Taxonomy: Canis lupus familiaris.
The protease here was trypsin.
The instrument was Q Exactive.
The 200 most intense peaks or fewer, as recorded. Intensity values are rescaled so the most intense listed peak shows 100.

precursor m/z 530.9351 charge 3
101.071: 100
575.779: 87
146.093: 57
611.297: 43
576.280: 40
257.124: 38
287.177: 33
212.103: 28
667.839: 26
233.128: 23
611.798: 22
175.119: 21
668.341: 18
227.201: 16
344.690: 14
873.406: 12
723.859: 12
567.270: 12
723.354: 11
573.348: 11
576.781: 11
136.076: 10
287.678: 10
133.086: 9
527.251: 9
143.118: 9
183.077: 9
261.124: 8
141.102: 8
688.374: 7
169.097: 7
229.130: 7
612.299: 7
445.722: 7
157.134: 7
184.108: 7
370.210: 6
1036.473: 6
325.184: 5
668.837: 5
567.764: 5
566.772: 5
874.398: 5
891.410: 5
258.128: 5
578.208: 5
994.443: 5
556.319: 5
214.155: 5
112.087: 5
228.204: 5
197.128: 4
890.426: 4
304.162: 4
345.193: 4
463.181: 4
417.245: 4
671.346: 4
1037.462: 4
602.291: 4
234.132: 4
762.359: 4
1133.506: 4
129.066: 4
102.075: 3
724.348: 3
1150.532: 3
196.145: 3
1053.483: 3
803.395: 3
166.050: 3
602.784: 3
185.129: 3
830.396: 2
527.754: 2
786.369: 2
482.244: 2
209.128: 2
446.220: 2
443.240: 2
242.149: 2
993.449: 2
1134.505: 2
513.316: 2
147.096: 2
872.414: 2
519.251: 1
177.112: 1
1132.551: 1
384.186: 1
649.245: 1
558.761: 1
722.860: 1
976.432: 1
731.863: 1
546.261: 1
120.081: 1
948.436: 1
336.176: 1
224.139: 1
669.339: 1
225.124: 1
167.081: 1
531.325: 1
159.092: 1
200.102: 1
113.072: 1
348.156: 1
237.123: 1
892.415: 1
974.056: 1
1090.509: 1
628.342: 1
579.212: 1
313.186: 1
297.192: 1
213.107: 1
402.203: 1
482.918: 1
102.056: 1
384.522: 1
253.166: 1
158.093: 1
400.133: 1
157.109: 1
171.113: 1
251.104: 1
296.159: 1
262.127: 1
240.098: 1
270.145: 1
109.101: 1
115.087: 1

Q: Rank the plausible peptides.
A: (cam)-AQLAPYSDDLRER, 90%

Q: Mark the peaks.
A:
175.119,y1
304.162,y2
573.348,y4
287.177,y4^2+
688.374,y5
344.690,y5^2+
803.395,y6
402.203,y6^2+
890.426,y7
445.722,y7^2+
527.251,y8^2+
575.779,y9^2+
611.297,y10^2+
667.839,y11^2+
731.863,y12^2+
129.066,b1
257.124,b2
370.210,b3
157.109,y1-H2O
158.093,y1-NH3
443.240,y3-NH3
556.319,y4-NH3
671.346,y5-NH3
336.176,y5-NH3^2+
786.369,y6-NH3
872.414,y7-H2O
873.406,y7-NH3
1036.473,y8-NH3
1132.551,y9-H2O
566.772,y9-H2O^2+
567.270,y9-NH3^2+
602.291,y10-H2O^2+
602.784,y10-NH3^2+
722.860,y12-H2O^2+
723.354,y12-NH3^2+
240.098,b2-NH3
101.071,a1
229.130,a2
141.102,int AP-CO
157.134,int LA-CO
169.097,int AP
185.129,int LA
214.155,int QL-CO
233.128,int PY-CO
242.149,int QL
251.104,int YS
261.124,int PY
313.186,int QLA
348.156,int PYS
463.181,int PYSD
578.208,int PYSDD
102.056,imm(E)
112.087,imm(R-NH3)
136.076,imm(Y)
102.075,a1 isotope
234.132,int PY-CO isotope
258.128,b2 isotope
262.127,int PY isotope
287.678,y4^2+ isotope
345.193,y5^2+ isotope
446.220,y7^2+ isotope
527.754,y8^2+ isotope
576.280,y9^2+ isotope
576.781,y9^2+ 2nd isotope
579.212,int PYSDD isotope
611.798,y10^2+ isotope
612.299,y10^2+ 2nd isotope
668.341,y11^2+ isotope
668.837,y11^2+ 2nd isotope
669.339,y11^2+ 3rd isotope
723.859,y12-NH3^2+ isotope